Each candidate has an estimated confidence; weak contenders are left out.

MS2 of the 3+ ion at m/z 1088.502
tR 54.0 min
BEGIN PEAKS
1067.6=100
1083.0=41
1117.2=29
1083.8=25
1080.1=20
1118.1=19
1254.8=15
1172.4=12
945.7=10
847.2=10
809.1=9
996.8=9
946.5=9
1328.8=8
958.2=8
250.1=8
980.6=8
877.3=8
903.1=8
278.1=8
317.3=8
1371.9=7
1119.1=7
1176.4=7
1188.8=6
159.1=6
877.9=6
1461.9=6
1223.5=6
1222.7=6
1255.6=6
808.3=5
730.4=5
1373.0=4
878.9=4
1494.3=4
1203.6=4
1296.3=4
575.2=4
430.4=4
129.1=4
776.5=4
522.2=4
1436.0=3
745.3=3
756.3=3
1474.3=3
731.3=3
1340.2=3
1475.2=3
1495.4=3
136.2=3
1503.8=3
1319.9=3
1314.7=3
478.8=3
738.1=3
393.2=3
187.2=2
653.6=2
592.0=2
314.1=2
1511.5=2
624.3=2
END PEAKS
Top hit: NYDESFFEDQVHHRPPASEYTM(ox)HLGLK, 0.90
Mods: oxidation on M22
Chemical formula: C145H207N39O46S
Matched intensity: 23%
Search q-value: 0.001
From protein: Catenin delta-2 (Ctnnd2, O35927)
Position in protein: 1188-1214
Organism: Mus musculus
Neutral mass: 3262.484 Da
Order not fixed by the main ion series: N1-Y2, S5-F6, F7-H12, P15-H23, G25-K27
Labelled peaks: 1254.8 [y21++] | 1172.4 [y20-H2O++ or y20-NH3++] | 945.7 [y16++ or b23+++] | 958.2 [y24+++] | 250.1 [a2+] | 877.3 [y15++] | 278.1 [b2+] | 317.3 [y3+] | 1371.9 [y23++] | 159.1 [y3++] | 808.3 [y14++] | 730.4 [y13++] | 430.4 [y4+] | 129.1 [y1-H2O+] | 522.2 [b4+] | 1474.3 [b24++] | 136.2 [Imm-Y] | 393.2 [b3+] | 1511.5 [b12+]

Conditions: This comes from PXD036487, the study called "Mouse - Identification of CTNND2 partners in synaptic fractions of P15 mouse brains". Sample species: Mus musculus. Conditions of this sample: strain: Swiss; material: brain synaptic membrane fraction; time: postnatal day 15. The protease here was trypsin. Fragmentation was carried out by HCD, with Orbitrap Fusion as the instrument. Fragments were measured at unit resolution, so match them within 0.5 m/z.